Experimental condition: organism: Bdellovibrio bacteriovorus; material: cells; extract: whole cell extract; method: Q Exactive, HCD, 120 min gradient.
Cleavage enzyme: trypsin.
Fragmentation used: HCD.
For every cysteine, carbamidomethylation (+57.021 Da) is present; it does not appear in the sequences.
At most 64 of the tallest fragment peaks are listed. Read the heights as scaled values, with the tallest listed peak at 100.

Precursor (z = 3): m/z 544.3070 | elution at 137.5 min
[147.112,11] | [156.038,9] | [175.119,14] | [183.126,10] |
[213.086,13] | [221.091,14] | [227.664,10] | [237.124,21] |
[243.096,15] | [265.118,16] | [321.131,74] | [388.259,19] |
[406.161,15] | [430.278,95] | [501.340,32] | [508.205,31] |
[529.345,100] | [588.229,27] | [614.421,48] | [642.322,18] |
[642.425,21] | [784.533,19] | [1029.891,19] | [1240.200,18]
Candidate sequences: {"TYENPLEGILLQLK": 0.99}
Formula: C75H123N17O23; Matched intensity: 33%; Backbone bonds with an ion: 7 of 13; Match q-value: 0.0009; Species: Bdellovibrio bacteriovorus; Order not fixed by the main ion series: T1-Y2, E3-N4, P5-E7, G8-I9, Q12-L13
Marked peaks: 147.11 (y1); 237.12 (a2); 265.12 (b2); 388.26 (y3); 501.34 (y4); 508.21 (b4); 588.23 (b5-NH3); 614.42 (y5); 784.53 (y7)